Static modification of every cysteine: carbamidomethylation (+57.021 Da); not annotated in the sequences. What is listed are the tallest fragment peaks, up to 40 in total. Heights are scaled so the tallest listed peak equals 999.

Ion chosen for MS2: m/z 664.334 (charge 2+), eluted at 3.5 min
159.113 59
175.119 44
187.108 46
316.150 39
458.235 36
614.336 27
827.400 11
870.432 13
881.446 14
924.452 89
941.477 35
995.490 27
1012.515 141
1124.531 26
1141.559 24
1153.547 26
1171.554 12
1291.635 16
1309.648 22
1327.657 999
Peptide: SVEAPTERPGER, very high
PTMs: none | Chemical formula: C54H90N18O21 | Backbone bonds with an ion: 6 of 11 | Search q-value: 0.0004 | Measured neutral mass: 1326.653 Da
Explained peaks: a2+ = 159.113; y1+ = 175.119; b2+ = 187.108; b3+ = 316.150; y4+ = 458.235; y5+ = 614.336; y7-NH3+ = 827.400; b8+ = 870.432; y8-NH3+ = 924.452; y8+ = 941.477; y9-NH3+ = 995.490; y9+ = 1012.515; y10-NH3+ = 1124.531; y10+ = 1141.559; b11+ = 1153.547; parent+ = 1327.657

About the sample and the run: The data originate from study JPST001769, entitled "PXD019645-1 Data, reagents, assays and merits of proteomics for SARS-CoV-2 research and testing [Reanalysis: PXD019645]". Cell line proteomes, likely fractionated for deep coverage and in part stable isotope labelled; LC-MS/MS on Orbitrap Fusion Lumos; reprocessed with MaxQuant. The sample was digested using trypsin. Data were collected on Orbitrap Fusion Lumos.